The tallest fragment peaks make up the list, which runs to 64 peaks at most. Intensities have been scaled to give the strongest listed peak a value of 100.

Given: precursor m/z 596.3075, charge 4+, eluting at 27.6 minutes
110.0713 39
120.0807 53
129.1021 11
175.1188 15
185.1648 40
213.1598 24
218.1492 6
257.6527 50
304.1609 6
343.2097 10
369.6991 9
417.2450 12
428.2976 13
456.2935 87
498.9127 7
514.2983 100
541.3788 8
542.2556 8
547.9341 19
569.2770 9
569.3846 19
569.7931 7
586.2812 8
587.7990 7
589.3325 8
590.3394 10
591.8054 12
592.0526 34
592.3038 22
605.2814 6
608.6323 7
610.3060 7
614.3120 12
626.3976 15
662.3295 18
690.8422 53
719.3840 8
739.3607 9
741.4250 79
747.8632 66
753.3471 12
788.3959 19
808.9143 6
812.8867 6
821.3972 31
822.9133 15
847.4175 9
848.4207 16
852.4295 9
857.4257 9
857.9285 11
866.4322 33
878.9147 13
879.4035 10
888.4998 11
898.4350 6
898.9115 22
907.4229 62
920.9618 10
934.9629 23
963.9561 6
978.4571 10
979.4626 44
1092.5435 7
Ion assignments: y4 514.2983; b4 456.2935; b7 741.4250; y12(2+) 747.8632; y15(2+) 907.4229; y11(2+) 690.8422; b2-NH3(2+) 120.0807; y4(2+) 257.6527; imm H 110.0713; prec-NH3(4+) 592.0526; b15(2+) 866.4322; y13(2+) 821.3972; b16(2+) 934.9629; prec-NH3(4+)+i 592.3038; y15-NH3(2+) 898.9115; y13(3+) 547.9341; y10(2+) 662.3295; b14(2+) 822.9133; b6 626.3976; y1 175.1188; y14(2+) 878.9147; a4 428.2976; y3 417.2450; b11-H2O(2+) 614.3120; prec-H2O(4+) 591.8054; b8 888.4998; b15-NH3(2+) 857.9285; b3 343.2097; b15-H2O(2+) 857.4257; y6(2+) 369.6991; y14(3+) 586.2812; y12(3+) 498.9127; y13-NH3(2+) 812.8867; y15(3+) 605.2814; y2 304.1609; y16(2+) 963.9561
Best match: RVSLIGDFNGWNRESHPLER (almost certain, 99%)
Molecular formula: C104H160N34O31 | Precursor mass error: +0.8 ppm | Cleavages seen: 14 of 19 | Protein match: 1,4-alpha-glucan branching enzyme (Amuc_1751, B2UML3) | Position in protein: 76-95 | Species: Akkermansia muciniphila | Measured neutral mass: 2381.201 Da

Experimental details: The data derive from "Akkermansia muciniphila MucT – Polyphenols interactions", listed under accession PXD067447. The analysed material came from Akkermansia muciniphila ATCC BAA-835. Recorded for this sample: strain: MucT (ATCC BAA-835); material: cells; medium: basal medium; treatment: vehicle control; time: 21 h. The sample was digested using trypsin. Note that the data were acquired on Orbitrap Exploris 480 with HCD fragmentation.